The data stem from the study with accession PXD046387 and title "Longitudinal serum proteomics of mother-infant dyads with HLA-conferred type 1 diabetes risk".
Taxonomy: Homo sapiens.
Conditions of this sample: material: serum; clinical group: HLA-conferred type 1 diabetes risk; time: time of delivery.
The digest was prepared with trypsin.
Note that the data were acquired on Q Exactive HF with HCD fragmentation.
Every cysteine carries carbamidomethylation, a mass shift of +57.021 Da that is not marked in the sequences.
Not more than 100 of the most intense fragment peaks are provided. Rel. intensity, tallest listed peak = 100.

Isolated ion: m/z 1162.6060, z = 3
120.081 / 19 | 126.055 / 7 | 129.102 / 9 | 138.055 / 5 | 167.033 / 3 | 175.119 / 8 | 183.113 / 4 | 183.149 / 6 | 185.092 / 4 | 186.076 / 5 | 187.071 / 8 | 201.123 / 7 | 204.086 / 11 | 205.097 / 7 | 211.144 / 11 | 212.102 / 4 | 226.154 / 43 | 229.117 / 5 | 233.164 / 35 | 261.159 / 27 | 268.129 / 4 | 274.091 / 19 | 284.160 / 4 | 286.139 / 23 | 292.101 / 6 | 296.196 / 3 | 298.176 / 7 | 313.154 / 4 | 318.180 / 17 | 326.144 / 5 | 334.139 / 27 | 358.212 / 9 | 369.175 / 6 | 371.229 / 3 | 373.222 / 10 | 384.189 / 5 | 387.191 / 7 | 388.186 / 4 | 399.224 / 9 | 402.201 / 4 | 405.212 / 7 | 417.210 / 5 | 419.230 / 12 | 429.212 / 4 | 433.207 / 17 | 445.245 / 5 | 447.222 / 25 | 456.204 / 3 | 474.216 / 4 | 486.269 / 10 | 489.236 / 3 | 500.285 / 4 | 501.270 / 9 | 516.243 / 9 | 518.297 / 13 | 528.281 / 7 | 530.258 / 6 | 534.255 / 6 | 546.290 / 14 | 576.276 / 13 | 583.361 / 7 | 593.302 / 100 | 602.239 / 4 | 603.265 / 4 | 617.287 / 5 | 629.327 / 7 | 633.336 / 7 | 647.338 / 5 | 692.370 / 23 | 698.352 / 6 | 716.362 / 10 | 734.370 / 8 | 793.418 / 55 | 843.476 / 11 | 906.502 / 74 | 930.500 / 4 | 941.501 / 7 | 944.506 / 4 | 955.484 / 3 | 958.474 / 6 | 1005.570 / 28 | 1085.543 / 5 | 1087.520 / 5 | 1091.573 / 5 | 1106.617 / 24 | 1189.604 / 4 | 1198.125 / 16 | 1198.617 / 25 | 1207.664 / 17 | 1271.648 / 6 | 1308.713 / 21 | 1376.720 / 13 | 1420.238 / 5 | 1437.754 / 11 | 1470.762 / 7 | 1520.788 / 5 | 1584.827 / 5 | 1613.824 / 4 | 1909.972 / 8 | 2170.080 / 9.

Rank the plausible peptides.
LFGEVTSPLFPKPYPNNFETTTVITVPTGYR
How sure: secure, 99%

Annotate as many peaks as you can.
120.081 imm. F, 175.119 y1+, 183.113 VT-H2O internal, 183.149 PL-CO internal, 185.092 SP internal, 187.071 GE internal, 201.123 VT internal, 205.097 FG internal, 211.144 PL internal, 212.102 PN internal, 226.154 PK internal, 229.117 EV internal, 233.164 a2+, 261.159 b2+, 268.129 GEV-H2O internal, 286.139 GEV internal, 298.176 SPL internal, 318.180 b3+, 326.144 PNN internal, 334.139 FGE internal, 358.212 PLF internal, 373.222 FPK internal, 399.224 TSPL internal, 419.230 a4+, 429.212 b4-H2O+, 433.207 FGEV internal, 445.245 y8-NH3++, 447.222 b4+, 486.269 PKPY internal, 518.297 a5+, 528.281 b5-H2O+, 546.290 b5+, 576.276 y5-NH3+, 583.361 PLFPK internal, 593.302 y5+, 629.327 b6-H2O+, 647.338 b6+, 692.370 y6+, 716.362 b7-H2O+, 734.370 b7+, 793.418 y7+, 906.502 y8+, 944.506 b9+, 955.484 y17++, 1005.570 y9+, 1085.543 y19++, 1091.573 b10+, 1106.617 y10+, 1189.604 y21-NH3++, 1198.125 y21++, 1198.617 y21++ iso1, 1207.664 y11+, 1271.648 y22++, 1308.713 y12+, 1376.720 y24++, 1420.238 y25++, 1437.754 y13+, 1470.762 y26++, 1584.827 y14+, 1909.972 y17+, 2170.080 y19+

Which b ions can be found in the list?
b2, b3, b4, b5, b6, b7, b9 and b10.

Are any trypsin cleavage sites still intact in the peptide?
Zero.

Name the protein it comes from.
Complement C1r subcomponent (C1R, P00736), residues 25 to 55.